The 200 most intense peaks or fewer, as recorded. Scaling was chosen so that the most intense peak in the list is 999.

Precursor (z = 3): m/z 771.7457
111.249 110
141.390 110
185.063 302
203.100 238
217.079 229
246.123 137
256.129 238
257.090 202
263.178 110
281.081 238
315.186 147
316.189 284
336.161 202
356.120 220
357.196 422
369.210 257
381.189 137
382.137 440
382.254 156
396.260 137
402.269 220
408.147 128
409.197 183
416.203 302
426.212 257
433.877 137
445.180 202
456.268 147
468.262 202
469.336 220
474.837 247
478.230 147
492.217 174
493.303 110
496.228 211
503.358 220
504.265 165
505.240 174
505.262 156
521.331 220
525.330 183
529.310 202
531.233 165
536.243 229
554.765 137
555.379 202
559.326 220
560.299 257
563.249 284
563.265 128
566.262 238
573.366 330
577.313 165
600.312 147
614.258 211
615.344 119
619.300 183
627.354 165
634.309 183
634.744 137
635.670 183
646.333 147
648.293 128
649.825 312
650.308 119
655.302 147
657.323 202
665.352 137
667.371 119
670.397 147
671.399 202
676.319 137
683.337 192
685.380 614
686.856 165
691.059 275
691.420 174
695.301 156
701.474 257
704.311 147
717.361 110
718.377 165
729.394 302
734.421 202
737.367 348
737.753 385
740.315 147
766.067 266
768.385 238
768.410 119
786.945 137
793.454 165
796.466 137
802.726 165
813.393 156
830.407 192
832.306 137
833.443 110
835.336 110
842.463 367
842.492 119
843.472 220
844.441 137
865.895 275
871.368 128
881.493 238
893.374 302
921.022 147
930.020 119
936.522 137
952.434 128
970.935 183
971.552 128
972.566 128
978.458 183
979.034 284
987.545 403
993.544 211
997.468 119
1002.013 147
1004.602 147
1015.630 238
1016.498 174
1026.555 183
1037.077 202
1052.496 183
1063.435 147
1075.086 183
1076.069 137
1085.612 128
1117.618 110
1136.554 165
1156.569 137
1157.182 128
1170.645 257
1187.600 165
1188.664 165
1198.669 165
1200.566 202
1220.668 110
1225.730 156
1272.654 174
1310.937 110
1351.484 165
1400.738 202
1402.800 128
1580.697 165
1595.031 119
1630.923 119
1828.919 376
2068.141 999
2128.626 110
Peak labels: y2 = 203.100; y6 = 729.394; y7 = 842.463; y9 = 1117.618; y9 2+ = 559.326; y10 = 1188.664; y14 = 1630.923; b10 2+ = 563.265; y10-H2O = 1170.645; y16-NH3 2+ = 921.022; y18-NH3 2+ = 1026.555; b10-NH3 2+ = 554.765; a2 = 217.079; prec-NH3 3+ = 766.067; y7 iso1 = 843.472
Best match: DEPNNLNSKIAFKIIRQEPS
Estimated confidence: fairly confident, 90%
Calculated monoisotopic mass: 2312.2125 Da; Precursor mass error: +1.2 ppm; Share of listed intensity explained: 10%; Backbone bonds with an ion: 6 of 19

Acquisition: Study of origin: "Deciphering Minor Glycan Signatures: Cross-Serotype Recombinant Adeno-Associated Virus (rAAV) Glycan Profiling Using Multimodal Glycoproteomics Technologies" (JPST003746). Sample details: organism: adeno-associated virus (recombinant vector); strain: AAV serotype 5; material: purified recombinant AAV vector preparation. Peptides were produced with Asp-N as the protease. Instrument for these spectra: timsTOF fleX MALDI-2.